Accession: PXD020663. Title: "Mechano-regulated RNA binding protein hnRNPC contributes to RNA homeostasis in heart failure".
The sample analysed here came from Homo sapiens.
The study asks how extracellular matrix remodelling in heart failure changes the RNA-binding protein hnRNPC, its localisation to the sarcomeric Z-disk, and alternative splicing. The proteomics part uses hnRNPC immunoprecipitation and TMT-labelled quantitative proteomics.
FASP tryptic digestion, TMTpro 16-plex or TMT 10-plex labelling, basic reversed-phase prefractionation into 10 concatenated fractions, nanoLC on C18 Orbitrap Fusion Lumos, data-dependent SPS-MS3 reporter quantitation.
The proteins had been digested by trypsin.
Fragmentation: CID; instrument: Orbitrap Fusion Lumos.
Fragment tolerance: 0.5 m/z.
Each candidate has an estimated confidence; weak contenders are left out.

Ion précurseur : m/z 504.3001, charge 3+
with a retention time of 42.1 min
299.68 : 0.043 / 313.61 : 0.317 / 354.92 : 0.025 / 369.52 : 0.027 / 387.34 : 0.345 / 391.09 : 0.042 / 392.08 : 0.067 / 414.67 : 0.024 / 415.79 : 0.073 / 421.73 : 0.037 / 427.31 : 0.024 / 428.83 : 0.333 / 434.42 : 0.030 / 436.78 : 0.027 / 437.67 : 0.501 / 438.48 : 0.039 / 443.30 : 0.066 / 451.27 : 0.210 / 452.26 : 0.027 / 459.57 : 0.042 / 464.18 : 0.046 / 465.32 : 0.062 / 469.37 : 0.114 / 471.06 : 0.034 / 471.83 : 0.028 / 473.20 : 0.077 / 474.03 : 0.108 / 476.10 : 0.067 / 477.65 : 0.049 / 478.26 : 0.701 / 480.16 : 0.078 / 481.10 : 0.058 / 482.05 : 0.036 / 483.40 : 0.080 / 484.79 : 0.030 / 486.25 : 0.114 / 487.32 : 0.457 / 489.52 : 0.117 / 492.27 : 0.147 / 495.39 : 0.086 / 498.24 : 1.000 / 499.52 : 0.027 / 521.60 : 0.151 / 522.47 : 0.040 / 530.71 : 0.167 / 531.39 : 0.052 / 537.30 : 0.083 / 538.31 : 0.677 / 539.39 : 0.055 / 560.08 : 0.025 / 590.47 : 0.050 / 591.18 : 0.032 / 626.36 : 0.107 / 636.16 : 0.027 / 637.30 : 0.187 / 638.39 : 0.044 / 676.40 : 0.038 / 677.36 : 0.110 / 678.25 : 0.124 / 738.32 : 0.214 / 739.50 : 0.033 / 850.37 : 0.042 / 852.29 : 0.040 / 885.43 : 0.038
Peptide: (+304.21)-SPHFTVSK(+304.21)
How sure: firm
Chemical formula: C57[13C]14H113N13[15N]4O18 | Monoisotopic mass: 1509.8801 Da | Error: -1.0 ppm | Share of listed intensity explained: 68% | Bonds covered: 6 of 7 | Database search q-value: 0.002 | Source protein: Titin (TTN, Q8WZ42) | Protein positions: 813-820 | Order taken from the database: P2-H3
Fragment ions: 451.27: y1; 538.31: y2; 637.30: y3; 738.32: y4; 885.43: y5; 443.30: y5^2; 392.08: b1; 626.36: b3; 313.61: b3^2; 387.34: b4^2; 437.67: b5^2; 487.32: b6^2; 530.71: b7^2; 428.83: b5-H2O^2; 478.26: b6-H2O^2; 498.24: precursor-H2O^3; 452.26: y1+i; 539.39: y2+i; 638.39: y3+i; 739.50: y4+i